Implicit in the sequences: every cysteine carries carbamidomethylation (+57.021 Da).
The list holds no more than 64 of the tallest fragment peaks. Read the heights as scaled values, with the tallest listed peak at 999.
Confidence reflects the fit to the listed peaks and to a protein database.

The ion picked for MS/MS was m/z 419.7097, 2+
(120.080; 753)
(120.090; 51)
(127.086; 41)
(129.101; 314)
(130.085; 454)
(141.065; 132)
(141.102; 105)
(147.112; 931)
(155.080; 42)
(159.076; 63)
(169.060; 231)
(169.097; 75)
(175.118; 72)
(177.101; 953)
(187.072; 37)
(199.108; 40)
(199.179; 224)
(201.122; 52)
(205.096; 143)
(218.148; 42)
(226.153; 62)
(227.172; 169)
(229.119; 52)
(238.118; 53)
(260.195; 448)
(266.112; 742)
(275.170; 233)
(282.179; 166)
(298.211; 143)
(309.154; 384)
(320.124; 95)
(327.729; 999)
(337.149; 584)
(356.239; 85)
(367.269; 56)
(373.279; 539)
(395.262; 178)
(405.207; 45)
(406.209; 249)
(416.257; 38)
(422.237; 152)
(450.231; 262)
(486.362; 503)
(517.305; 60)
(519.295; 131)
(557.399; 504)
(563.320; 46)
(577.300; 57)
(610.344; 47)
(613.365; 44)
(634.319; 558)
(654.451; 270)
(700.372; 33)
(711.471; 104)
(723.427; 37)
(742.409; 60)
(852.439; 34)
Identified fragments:
m/z 147.112: y1
m/z 218.148: y2
m/z 275.170: y3
m/z 406.209: y4
m/z 519.295: y5
m/z 634.319: y6
m/z 205.096: b2
m/z 320.124: b3
m/z 129.101: y1-H2O
m/z 130.085: y1-NH3
m/z 201.122: y2-NH3
m/z 177.101: a2
m/z 120.080: imm(F)
First choice: GFDIMGAK
Chance of being right: 0.99
PTMs: none
Elemental formula: C37H59N9O11S
Calculated mass: 837.4055 Da
Mass error: -0.7 ppm
Share of listed intensity explained: 38%
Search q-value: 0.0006
Organism: Caenorhabditis elegans
Neutral mass: 837.405 Da
Residues whose order the peaks leave open: G1-F2

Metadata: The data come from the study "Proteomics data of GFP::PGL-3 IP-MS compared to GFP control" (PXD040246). The analysed material came from Caenorhabditis elegans. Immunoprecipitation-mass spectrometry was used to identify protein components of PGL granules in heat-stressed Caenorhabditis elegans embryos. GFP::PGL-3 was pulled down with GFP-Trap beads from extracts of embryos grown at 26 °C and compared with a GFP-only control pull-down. Experimental condition: material: embryos; treatment: heat stress (26 °C); extract: GFP-Trap immunoprecipitation. The digestion used trypsin. Tandem mass spectra were obtained on Orbitrap Exploris 480 by means of HCD fragmentation.